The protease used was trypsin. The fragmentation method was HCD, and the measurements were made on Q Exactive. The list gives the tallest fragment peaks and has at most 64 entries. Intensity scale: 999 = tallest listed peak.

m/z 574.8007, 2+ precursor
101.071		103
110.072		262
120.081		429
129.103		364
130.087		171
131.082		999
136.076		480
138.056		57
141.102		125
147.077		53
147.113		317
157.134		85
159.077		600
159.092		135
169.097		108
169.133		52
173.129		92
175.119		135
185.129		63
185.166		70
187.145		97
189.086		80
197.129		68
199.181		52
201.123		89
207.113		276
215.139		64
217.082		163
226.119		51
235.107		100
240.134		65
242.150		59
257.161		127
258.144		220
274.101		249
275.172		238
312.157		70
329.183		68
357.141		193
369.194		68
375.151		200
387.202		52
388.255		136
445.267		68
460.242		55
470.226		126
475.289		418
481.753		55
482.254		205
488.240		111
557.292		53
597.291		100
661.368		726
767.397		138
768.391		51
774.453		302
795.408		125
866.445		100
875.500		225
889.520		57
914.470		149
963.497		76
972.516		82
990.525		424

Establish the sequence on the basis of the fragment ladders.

The precursor ion (m/z 574.8007, charge 2+) has a neutral mass of 1147.587 Da.

y series, read from the C-terminus, starting from water plus a proton (19.018):
y1 147.113: +128.095 = K
y2 275.172: +128.059 = Q
y3 388.255: +113.083 = L/I
y4 475.289: +87.034 = S
y5 661.368: +186.079 = W
y6 774.453: +113.085 = L/I
y7 875.500: +101.047 = T
y8 990.525: +115.025 = D
From the final y ion to the full peptide (MH+): 158.07 = a gap that may be A + S, or G + T (this step gives no order)

b series, read from the N-terminus, starting from a proton (1.007):
b2 159.077: +158.070 = a gap that may be A + S, or G + T (this step gives no order)
b3 274.101: +115.024 = D
b4 375.151: +101.050 = T
b5 488.240: +113.089 = L/I

These steps get as far as [158.070]DTLWSLQK, leaving the gaps open. Each L may be isoleucine.

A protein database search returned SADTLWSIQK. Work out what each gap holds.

158.070: SA, 158.069 by calculation
Peptide mass: 1147.587 Da (calculated).

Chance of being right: 99%
Interpreted peaks:
* 101.071 = Q immonium
* 129.103 = y1-H2O
* 130.087 = y1-NH3
* 131.082 = a2
* 147.113 = y1
* 159.077 = b2
* 159.092 = W immonium
* 173.129 = SI-CO internal
* 187.145 = TL-CO internal
* 189.086 = DT-CO internal
* 197.129 = TL-H2O internal
* 201.123 = SI internal
* 215.139 = TL internal
* 217.082 = DT internal
* 242.150 = IQ internal
* 257.161 = y2-H2O
* 258.144 = y2-NH3
* 274.101 = b3
* 275.172 = y2
* 329.183 = SIQ internal
* 357.141 = b4-H2O
* 369.194 = LWS-H2O internal
* 375.151 = b4
* 387.202 = LWS internal
* 388.255 = y3
* 460.242 = a5
* 470.226 = b5-H2O
* 475.289 = y4
* 488.240 = b5
* 661.368 = y5
* 774.453 = y6
* 875.500 = y7
* 972.516 = y8-H2O
* 990.525 = y8